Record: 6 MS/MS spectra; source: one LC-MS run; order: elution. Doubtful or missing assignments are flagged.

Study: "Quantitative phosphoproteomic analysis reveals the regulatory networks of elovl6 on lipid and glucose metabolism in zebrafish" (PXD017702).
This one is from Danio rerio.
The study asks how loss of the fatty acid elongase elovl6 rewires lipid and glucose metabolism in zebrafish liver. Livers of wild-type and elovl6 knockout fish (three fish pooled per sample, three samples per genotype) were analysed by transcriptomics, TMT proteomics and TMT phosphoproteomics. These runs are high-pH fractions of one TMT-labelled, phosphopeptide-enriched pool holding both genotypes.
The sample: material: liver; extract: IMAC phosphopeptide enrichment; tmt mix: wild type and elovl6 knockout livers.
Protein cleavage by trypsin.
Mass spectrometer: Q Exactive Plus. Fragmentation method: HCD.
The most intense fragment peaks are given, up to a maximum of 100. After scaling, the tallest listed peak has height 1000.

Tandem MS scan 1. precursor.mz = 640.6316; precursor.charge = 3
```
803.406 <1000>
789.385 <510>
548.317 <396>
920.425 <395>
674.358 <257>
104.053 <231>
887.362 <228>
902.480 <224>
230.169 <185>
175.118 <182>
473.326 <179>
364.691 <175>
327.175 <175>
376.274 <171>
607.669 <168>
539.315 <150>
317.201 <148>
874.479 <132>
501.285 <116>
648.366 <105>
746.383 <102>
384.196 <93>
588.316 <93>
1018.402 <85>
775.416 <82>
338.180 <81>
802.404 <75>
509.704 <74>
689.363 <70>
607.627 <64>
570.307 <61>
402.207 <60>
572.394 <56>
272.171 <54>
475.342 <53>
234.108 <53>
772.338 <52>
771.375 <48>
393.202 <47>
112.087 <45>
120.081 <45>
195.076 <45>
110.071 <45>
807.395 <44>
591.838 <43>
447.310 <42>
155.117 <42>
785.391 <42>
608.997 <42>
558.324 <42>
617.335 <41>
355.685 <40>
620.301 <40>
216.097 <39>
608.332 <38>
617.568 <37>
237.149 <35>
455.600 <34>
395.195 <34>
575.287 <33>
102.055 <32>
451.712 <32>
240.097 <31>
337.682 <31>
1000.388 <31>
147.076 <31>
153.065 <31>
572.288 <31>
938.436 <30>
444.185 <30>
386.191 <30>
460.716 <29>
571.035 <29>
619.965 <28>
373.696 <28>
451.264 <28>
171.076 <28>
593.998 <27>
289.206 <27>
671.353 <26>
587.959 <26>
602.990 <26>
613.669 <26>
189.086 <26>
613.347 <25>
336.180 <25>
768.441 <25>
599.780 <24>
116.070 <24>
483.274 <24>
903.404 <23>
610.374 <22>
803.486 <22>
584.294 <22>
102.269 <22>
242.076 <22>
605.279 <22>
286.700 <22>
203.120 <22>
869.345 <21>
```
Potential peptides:
1. [TMT6plex]-SPSSTGGVMN[Deamidated]GS[Phospho]PLYR | very likely, 90%
Chemical formula: C75[13C]4H128N20[15N]O30PS
Calculated mass: 1918.8699 Da
Explained intensity: 62%
Bond coverage: 13 of 15
Peak assignments: 104.053 (imm. M), 112.087 (imm. R-NH3), 171.076 (internal ST-H2O), 175.118 (y1), 189.086 (internal ST), 216.097 (internal TGG), 230.169 (tag ion), 289.206 (a1), 317.201 (b1), 337.682 (y6-H3PO4^2), 338.180 (y2), 395.195 (y7-H3PO4^2), 444.185 (y7^2), 451.264 (y3), 460.716 (y8-H3PO4^2), 483.274 (b3-H2O), 501.285 (b3), 509.704 (y8^2), 548.317 (y4), 570.307 (b4-H2O), 588.316 (b4), 617.335 (y5-H3PO4), 671.353 (b5-H2O), 674.358 (y6-H3PO4), 689.363 (b5), 746.383 (b6), 772.338 (y6), 775.416 (a7), 785.391 (b7-H2O), 789.385 (y7-H3PO4), 803.406 (b7), 869.345 (y7-H2O), 874.479 (a8), 887.362 (y7), 902.480 (b8), 920.425 (y8-H3PO4), 1000.388 (y8-H2O), 1018.402 (y8)

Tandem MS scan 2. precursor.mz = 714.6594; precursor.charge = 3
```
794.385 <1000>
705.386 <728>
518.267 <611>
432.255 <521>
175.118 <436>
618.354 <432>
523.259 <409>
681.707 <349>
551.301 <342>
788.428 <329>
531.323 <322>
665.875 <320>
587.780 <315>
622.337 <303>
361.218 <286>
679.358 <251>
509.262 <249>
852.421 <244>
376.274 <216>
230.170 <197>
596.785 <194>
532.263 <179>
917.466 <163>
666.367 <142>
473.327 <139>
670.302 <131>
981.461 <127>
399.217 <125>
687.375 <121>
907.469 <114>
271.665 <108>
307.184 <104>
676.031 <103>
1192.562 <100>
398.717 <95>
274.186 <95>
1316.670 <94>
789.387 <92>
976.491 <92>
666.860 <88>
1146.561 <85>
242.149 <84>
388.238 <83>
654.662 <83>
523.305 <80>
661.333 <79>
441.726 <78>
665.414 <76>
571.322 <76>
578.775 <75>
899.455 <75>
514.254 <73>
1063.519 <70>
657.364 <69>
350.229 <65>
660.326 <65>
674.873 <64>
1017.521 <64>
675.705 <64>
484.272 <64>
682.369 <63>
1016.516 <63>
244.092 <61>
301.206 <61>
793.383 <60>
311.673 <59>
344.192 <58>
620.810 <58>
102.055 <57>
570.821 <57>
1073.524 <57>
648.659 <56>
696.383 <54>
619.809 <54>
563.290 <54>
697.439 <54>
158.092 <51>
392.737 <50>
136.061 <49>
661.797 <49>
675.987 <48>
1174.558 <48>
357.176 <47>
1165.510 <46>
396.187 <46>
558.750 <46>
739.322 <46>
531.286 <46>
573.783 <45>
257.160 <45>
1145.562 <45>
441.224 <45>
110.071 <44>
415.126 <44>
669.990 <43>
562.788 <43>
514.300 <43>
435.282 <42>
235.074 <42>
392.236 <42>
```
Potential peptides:
1. [TMT6plex]-ASYAGDLSS[Phospho]EM[Oxidation]SSVASVR | likely, 70%
2. [TMT6plex]-ASYAGDLS[Phospho]SEM[Oxidation]SSVASVR | long shot, 30%
Peak assignments (top candidate): 102.055 (imm. E), 158.092 (y1-NH3), 175.118 (y1), 230.170 (tag ion), 235.074 (internal M[Oxidation]S), 244.092 (internal AGD), 257.160 (y2-NH3), 274.186 (y2), 301.206 (b1), 344.192 (y3-NH3), 357.176 (internal AGDL), 361.218 (y3), 388.238 (b2), 432.255 (y4), 514.300 (y5-NH3), 523.305 (a3), 531.323 (y5), 551.301 (b3), 618.354 (y6), 622.337 (b4), 679.358 (b5), 687.375 (y7-H2O), 705.386 (y7), 788.428 (y8-CH4SO), 794.385 (b6), 852.421 (y8), 907.469 (b7), 917.466 (y9-CH4SO), 976.491 (b8-H2O), 981.461 (y9), 1063.519 (b9-H3PO4), 1192.562 (b10-H3PO4)

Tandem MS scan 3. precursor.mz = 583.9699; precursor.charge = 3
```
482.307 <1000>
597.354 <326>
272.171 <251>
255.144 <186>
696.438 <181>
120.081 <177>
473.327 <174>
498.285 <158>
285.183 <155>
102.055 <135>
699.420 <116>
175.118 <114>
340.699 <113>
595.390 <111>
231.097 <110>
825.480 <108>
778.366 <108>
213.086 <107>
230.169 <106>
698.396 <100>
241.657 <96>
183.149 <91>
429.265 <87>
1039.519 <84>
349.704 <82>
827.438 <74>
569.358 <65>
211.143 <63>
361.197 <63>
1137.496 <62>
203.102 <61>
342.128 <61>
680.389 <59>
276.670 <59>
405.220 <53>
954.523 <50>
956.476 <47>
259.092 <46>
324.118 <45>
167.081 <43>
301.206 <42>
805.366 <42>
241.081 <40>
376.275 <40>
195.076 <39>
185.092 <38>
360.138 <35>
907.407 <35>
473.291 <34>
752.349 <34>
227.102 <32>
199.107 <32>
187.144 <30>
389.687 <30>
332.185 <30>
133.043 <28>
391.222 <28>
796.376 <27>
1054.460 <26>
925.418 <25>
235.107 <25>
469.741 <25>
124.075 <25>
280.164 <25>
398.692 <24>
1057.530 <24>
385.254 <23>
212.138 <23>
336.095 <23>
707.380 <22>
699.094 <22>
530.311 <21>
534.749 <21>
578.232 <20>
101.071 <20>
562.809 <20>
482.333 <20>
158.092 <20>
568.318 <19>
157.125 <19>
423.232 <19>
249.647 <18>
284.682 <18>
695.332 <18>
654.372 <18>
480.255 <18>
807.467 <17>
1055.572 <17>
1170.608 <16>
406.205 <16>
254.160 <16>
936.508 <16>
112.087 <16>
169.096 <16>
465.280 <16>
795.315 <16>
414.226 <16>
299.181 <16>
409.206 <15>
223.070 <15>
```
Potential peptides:
1. [TMT6plex]-AQS[Phospho]VTEETLPIPR | near certain, 99%
Chemical formula: C70[13C]4H126N18[15N]O27P
Calculated mass: 1748.8913 Da
Explained intensity: 65%
Bond coverage: 11 of 12
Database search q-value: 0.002
Peak assignments: 101.071 (imm. Q), 102.055 (imm. E), 112.087 (imm. R-NH3), 158.092 (y1-NH3), 175.118 (y1), 183.149 (internal LP-CO), 203.102 (internal TE-CO), 211.143 (internal LP), 213.086 (internal TE-H2O), 230.169 (tag ion), 231.097 (internal TE), 241.081 (internal EE-H2O), 241.657 (y4^2), 254.160 (y2-H2O), 255.144 (y2-NH3), 259.092 (internal EE), 272.171 (y2), 301.206 (b1), 342.128 (internal TEE-H2O), 360.138 (internal TEE), 385.254 (y3), 429.265 (b2), 465.280 (y4-NH3), 482.307 (y4), 498.285 (b3-H3PO4), 595.390 (y5), 597.354 (b4-H3PO4), 695.332 (b4), 696.438 (y6), 698.396 (b5-H3PO4), 778.366 (b5-H2O), 796.376 (b5), 807.467 (y7-H2O), 825.480 (y7), 827.438 (b6-H3PO4), 907.407 (b6-H2O), 925.418 (b6), 936.508 (y8-H2O), 954.523 (y8), 956.476 (b7-H3PO4), 1054.460 (b7), 1055.572 (y9), 1057.530 (b8-H3PO4), 1137.496 (b8-H2O), 1170.608 (b9-H3PO4)

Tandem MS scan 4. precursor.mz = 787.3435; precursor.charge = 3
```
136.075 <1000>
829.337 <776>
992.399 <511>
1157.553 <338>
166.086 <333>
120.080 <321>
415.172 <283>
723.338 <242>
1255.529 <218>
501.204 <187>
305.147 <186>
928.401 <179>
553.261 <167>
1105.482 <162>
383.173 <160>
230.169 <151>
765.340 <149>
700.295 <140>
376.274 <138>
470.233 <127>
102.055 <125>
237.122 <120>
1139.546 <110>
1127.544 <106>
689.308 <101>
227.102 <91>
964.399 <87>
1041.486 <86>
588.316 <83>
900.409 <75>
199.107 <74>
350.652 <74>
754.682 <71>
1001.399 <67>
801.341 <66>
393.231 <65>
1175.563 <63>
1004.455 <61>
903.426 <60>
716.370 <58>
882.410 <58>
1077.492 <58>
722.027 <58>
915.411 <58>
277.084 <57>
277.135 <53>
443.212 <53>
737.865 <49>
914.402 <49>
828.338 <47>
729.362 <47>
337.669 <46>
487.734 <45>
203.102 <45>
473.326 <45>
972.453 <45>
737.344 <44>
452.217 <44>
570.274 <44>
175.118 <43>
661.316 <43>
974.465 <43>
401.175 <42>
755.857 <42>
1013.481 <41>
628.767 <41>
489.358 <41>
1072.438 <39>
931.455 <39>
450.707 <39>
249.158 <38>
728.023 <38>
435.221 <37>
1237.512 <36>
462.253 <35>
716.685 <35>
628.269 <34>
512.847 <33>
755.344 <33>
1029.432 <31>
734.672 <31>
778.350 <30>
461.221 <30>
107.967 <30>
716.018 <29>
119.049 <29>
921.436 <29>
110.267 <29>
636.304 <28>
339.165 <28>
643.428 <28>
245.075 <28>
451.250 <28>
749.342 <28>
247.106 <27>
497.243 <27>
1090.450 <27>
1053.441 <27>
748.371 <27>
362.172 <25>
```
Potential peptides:
1. [TMT6plex]-YC[Carbamidomethyl]M[Oxidation]EYIPESRPSS[Phospho]PTAF | toss-up, 60%
2. [TMT6plex]-YC[Carbamidomethyl]M[Oxidation]EYIPES[Phospho]RPSSPTAF | long shot, 20%
3. [TMT6plex]-YC[Carbamidomethyl]M[Oxidation]EYIPESRPS[Phospho]SPTAF | long shot, 15%
Peak assignments (top candidate): 102.055 (imm. E), 120.080 (imm. F), 136.075 (imm. Y), 166.086 (y1), 199.107 (internal PT), 227.102 (internal PE), 230.169 (tag ion), 237.122 (y2), 277.084 (internal M[Oxidation]E), 393.231 (b1), 435.221 (y4), 470.233 (internal PESR), 553.261 (b2), 628.269 (y11^2), 628.767 (y11^2 isotope), 700.295 (b3), 754.682 (prec-H3PO4^3), 765.340 (b4-CH4SO), 801.341 (a4), 829.337 (b4), 914.402 (b13-H3PO4^2), 928.401 (b5-CH4SO), 931.455 (y9-H3PO4), 964.399 (a5), 992.399 (b5), 1029.432 (y9), 1041.486 (b6-CH4SO), 1053.441 (b15-H2O^2), 1077.492 (a6), 1105.482 (b6), 1157.553 (y11-H3PO4), 1237.512 (y11-H2O), 1255.529 (y11)

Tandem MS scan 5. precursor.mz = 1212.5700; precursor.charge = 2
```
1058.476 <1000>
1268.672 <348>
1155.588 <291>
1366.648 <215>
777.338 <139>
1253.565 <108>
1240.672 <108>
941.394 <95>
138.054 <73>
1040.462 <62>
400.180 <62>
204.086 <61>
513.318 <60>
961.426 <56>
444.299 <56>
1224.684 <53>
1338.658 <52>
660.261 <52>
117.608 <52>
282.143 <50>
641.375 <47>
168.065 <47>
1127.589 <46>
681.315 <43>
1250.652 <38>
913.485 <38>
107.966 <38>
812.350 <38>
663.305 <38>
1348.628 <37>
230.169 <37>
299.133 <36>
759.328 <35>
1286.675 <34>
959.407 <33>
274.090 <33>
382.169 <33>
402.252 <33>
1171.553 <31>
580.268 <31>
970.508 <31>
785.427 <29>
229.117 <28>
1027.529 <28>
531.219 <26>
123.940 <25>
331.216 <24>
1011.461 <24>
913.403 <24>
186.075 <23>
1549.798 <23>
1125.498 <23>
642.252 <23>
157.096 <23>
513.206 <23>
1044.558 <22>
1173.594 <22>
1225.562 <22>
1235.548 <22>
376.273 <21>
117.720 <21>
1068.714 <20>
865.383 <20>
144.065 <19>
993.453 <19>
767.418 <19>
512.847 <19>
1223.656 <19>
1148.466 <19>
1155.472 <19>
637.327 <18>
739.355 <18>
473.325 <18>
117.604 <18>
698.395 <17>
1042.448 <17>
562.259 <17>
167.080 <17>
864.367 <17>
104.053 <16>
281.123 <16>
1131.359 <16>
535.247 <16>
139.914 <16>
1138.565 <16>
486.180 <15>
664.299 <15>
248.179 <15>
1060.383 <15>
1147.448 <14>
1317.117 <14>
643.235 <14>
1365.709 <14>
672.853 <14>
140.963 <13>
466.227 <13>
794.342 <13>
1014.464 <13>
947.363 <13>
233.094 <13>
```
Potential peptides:
1. [TMT6plex]-TLS[Phospho]QGSQGGQLPPSPSNTMEV | near certain, 99%
Chemical formula: C95[13C]4H164N26[15N]O39PS
Calculated mass: 2423.1243 Da
Explained intensity: 67%
Bond coverage: 10 of 20
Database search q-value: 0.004
Peak assignments: 104.053 (imm. M), 229.117 (y2-H2O), 230.169 (tag ion), 233.094 (internal TM), 281.123 (internal PSN-H2O), 282.143 (internal PPS), 299.133 (internal PSN), 331.216 (b1), 400.180 (internal PSNT), 444.299 (b2), 466.227 (internal PPSPS), 513.318 (b3-H3PO4), 531.219 (internal PSNTM), 580.268 (internal PPSPSN), 641.375 (b4-H3PO4), 660.261 (internal PSNTME), 698.395 (b5-H3PO4), 739.355 (b4), 759.328 (y7-H2O), 777.338 (y7), 785.427 (b6-H3PO4), 864.367 (y8), 913.485 (b7-H3PO4), 961.426 (y9), 970.508 (b8-H3PO4), 993.453 (b7-H2O), 1011.461 (b7), 1027.529 (b9-H3PO4), 1040.462 (y10-H2O), 1058.476 (y10), 1125.498 (b9), 1155.588 (b10-H3PO4), 1171.553 (y11), 1225.562 (a10), 1235.548 (b10-H2O), 1253.565 (b10), 1268.672 (b11-H3PO4), 1338.658 (a11), 1348.628 (b11-H2O), 1366.648 (b11), 1549.798 (b14-H3PO4)

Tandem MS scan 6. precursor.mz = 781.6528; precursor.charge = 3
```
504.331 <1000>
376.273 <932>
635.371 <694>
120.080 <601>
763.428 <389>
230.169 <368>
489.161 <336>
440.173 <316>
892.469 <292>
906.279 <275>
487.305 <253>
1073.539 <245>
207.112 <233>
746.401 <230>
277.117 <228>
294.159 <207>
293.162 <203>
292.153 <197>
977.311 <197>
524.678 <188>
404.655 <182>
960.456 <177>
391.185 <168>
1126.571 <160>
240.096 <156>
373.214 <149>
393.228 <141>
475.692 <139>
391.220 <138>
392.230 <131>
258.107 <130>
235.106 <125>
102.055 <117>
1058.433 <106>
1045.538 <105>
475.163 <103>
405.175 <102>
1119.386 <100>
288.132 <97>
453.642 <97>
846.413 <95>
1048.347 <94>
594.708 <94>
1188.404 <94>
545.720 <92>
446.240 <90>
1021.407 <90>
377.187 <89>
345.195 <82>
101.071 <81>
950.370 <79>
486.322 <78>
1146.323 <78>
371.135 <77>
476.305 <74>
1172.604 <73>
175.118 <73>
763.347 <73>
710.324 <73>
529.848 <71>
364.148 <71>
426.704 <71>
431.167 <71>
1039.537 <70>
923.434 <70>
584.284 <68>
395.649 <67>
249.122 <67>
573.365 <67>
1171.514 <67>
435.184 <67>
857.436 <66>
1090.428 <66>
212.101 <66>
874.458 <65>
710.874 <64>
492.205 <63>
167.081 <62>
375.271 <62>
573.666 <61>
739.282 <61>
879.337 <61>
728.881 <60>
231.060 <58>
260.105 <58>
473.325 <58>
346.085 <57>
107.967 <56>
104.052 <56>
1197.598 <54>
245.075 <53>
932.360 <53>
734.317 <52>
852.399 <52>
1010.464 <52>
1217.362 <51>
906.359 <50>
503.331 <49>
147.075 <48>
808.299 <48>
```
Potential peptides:
1. [TMT6plex]-DTS[Phospho]S[Phospho]GS[Phospho]AAASFEQMQK[TMT6plex] | very likely, 95%
Chemical formula: C82[13C]8H148N21[15N]2O41P3S
Calculated mass: 2341.9346 Da
Explained intensity: 55%
Bond coverage: 10 of 15
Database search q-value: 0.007
Peak assignments: 101.071 (imm. Q), 102.055 (imm. E), 104.052 (imm. M), 120.080 (imm. F), 207.112 (internal SF-CO), 230.169 (tag ion), 235.106 (internal SF), 240.096 (internal EQ-H2O), 249.122 (internal FE-CO), 258.107 (internal EQ), 260.105 (internal QM), 277.117 (internal FE), 345.195 (b1), 364.148 (internal SFE), 376.273 (y1), 405.175 (internal FEQ), 435.184 (internal ASFE), 446.240 (b2), 486.322 (y2-H2O), 487.305 (y2-NH3), 492.205 (internal SFEQ), 504.331 (y2), 635.371 (y3), 739.282 (b5-H3PO4), 746.401 (y4-NH3), 763.428 (y4), 874.458 (y5-H2O), 892.469 (y5), 906.279 (b6-H3PO4), 977.311 (b7-H3PO4), 1039.537 (y6), 1048.347 (b8-H3PO4), 1119.386 (b9-H3PO4), 1126.571 (y7), 1146.323 (b8), 1197.598 (y8), 1217.362 (b9)